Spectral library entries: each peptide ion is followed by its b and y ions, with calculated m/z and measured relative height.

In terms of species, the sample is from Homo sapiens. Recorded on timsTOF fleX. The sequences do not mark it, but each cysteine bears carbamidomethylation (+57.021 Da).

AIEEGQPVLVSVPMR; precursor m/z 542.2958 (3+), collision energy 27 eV
403.2122/542 [y3]
443.2137/569 [b4]
500.2351/954 [b5]
502.2806/1000 [y4]
589.3126/495 [y5]
628.2937/661 [b6]
688.3810/605 [y6]
725.3464/716 [b7]
801.4651/459 [y7]
824.4149/495 [b8]
900.5335/486 [y8]
937.4989/349 [b9]
997.5863/440 [y9]

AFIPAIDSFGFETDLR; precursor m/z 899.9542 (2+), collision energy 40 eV
219.1128/510 [b2]
288.2030/439 [y2]
332.1969/510 [b3]
403.2299/548 [y3]
429.2496/329 [b4]
500.2867/1000 [b5]
504.2776/613 [y4]
613.3708/516 [b6]
633.3203/394 [y5]
728.3978/194 [b7]
780.3887/542 [y6]
815.4298/348 [b8]
837.4101/387 [y7]
962.4982/478 [b9]
984.4785/135 [y8]
1071.5105/323 [y9]
1186.5375/639 [y10]
1295.6306/310 [b12]
1299.6216/181 [y11]
1370.6587/323 [y12]
1467.7114/671 [y13]
1624.7893/174 [b15]

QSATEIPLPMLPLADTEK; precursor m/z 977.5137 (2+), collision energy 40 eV
388.1827/281 [b4]
492.2300/989 [y4]
517.2253/641 [b5]
630.3093/1000 [b6]
676.3512/809 [y6]
727.3621/1000 [b7]
773.4039/978 [y7]
840.4462/494 [b8]
1017.5285/124 [y9]
1114.5813/753 [y10]
1181.6234/449 [b11]
1324.7181/584 [y12]

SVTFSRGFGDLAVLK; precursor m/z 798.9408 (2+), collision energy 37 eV
260.1969/280 [y2]
430.3024/270 [y4]
543.3865/1000 [y5]
658.4134/460 [y6]
678.3569/345 [b6]
882.4468/175 [b8]
939.4683/195 [b9]
1054.4952/660 [b10]
1167.5793/250 [b11]
1337.6848/200 [b13]
1450.7689/110 [b14]

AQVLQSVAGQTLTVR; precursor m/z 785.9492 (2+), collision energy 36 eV
274.1874/938 [y2]
299.1714/569 [b3]
375.2350/431 [y3]
412.2554/469 [b4]
488.3191/438 [y4]
540.3140/546 [b5]
589.3668/916 [y5]
627.3461/615 [b6]
717.4254/639 [y6]
726.4145/469 [b7]
774.4468/669 [y7]
797.4516/154 [b8]
845.4839/1000 [y8]
854.4730/192 [b9]
944.5524/531 [y9]
982.5316/423 [b10]
1031.5844/708 [y10]
1159.6429/477 [y11]
1272.7271/523 [y12]
1371.7954/592 [y13]